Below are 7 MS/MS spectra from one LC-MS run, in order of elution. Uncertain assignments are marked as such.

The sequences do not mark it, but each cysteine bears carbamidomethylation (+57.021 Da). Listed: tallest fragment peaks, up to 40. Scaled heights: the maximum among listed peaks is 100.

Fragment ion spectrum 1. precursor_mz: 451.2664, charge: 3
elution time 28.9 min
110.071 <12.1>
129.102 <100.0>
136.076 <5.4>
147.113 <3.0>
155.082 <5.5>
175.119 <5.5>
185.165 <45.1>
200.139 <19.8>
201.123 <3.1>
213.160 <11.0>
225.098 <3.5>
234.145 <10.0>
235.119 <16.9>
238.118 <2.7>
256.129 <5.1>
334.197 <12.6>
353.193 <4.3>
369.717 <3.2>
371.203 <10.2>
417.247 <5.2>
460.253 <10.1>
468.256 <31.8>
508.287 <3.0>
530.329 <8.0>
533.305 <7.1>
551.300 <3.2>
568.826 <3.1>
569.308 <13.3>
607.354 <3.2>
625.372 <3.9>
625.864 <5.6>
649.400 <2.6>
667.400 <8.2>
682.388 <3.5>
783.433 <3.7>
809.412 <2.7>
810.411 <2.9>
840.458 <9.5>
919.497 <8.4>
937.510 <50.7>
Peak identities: [(147.113, "y1+"), (234.145, "y2+"), (607.354, "y5+"), (129.102, "y1-H2O+"), (136.076, "immonium Y")]
Possible peptides:
1. MMLKKILPYSK: 45%
2. something else: 55%

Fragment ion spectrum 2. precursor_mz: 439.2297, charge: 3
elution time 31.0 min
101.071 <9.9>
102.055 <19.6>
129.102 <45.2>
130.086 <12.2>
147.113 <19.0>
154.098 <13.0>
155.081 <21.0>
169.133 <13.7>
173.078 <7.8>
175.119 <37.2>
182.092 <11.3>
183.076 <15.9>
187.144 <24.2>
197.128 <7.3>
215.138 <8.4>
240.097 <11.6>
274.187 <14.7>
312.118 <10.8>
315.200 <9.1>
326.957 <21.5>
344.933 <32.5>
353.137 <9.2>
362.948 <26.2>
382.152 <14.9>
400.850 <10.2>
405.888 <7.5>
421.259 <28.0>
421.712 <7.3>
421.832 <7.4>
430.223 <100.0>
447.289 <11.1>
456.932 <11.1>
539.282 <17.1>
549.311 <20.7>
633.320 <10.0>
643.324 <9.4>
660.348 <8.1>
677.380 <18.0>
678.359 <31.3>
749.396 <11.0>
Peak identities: [(147.113, "y1+"), (315.200, "y6++"), (430.223, "y8++"), (129.102, "y1-H2O+"), (130.086, "y1-NH3+"), (421.712, "y8-NH3++"), (101.071, "immonium Q"), (102.055, "immonium E")]
Possible peptides:
1. VEIDDDVQVVGK: 40%
2. TIEVSAERDPAK: 10%
3. something else: 50%

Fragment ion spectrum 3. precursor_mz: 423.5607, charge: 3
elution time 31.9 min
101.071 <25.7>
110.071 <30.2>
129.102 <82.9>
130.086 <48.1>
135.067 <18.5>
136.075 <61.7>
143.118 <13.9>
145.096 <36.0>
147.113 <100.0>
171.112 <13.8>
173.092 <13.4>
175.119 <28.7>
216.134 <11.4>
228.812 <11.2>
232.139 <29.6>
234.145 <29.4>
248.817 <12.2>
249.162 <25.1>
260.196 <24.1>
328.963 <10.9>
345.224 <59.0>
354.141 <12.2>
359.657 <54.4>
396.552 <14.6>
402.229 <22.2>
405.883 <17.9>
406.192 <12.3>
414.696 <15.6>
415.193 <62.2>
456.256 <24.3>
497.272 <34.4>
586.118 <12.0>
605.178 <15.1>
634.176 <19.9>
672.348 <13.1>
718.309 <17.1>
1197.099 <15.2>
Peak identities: none
Possible peptides: no reliable match

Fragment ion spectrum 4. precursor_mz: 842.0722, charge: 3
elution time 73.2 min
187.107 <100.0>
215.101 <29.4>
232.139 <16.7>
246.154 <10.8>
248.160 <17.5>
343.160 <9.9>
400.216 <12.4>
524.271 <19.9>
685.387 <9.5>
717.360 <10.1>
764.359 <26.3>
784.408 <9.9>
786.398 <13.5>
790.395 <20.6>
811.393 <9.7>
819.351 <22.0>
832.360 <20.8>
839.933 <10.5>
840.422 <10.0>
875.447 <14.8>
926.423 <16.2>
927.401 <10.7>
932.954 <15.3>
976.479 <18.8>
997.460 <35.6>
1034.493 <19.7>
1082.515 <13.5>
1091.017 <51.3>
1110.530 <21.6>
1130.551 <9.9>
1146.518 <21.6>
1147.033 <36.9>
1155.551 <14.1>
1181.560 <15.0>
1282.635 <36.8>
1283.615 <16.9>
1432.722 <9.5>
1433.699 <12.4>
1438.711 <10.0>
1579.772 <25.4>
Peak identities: none
Possible peptides: not identified
Part of the spectrum fits: DKGVTAIAYETVSDGR (2+, m/z 841.42): y2+ 232.139, b4+ 400.216, b7+ 685.387, y8+ 926.423, y9+ 997.460, y12+ 1282.635, y14+ 1438.711

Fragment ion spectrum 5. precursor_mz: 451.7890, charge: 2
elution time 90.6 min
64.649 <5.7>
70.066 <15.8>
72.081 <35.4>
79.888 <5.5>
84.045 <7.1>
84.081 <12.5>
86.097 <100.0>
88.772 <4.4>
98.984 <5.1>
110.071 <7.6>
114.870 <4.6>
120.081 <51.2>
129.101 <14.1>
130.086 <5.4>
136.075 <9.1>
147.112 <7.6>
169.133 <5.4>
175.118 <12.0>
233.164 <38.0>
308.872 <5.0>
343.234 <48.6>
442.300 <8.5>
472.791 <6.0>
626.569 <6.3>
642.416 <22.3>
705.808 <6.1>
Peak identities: [(147.112, "y1+"), (343.234, "y3+"), (442.300, "y4+"), (642.416, "y6+"), (129.101, "y1-H2O+"), (130.086, "y1-NH3+"), (233.164, "a2+"), (70.066, "immonium P"), (72.081, "immonium V"), (84.081, "immonium K-NH3"), (86.097, "immonium L/I"), (120.081, "immonium F")]
Possible peptides:
1. LFSIVPVK: 75%
2. something else: 25%

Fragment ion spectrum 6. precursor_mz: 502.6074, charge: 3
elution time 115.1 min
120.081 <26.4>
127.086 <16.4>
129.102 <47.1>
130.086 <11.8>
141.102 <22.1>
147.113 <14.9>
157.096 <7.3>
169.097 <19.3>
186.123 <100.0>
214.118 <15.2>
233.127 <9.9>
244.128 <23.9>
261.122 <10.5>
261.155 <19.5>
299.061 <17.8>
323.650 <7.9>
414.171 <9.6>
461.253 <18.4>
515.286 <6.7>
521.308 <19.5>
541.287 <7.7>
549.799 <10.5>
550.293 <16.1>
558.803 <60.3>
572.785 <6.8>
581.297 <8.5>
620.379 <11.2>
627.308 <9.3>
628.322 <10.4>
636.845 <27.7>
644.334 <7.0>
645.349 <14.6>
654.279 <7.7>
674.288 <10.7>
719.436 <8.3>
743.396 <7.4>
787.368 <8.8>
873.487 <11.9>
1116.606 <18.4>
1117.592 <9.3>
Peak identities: none
Possible peptides: not identified

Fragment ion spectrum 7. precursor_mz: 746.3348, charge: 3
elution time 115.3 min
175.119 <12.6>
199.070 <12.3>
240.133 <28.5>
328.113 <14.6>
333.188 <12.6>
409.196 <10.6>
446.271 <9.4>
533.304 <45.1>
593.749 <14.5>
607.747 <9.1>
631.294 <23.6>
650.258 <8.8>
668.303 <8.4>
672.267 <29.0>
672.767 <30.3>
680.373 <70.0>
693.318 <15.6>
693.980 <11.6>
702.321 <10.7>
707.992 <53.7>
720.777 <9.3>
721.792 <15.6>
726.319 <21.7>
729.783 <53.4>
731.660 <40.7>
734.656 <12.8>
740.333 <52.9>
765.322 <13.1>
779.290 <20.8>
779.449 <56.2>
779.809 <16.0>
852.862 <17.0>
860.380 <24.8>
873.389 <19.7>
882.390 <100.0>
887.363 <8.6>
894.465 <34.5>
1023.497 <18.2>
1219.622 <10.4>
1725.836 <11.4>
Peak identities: none
Possible peptides: none found

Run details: Species sampled: Bacillus atrophaeus ATCC 9372. Conditions of this sample: strain: ATCC 9372; material: spores; extract: SDS-PAGE single band, trypsin digest. Proteins were cut into peptides with trypsin. Acquisition was done on Q Exactive HF.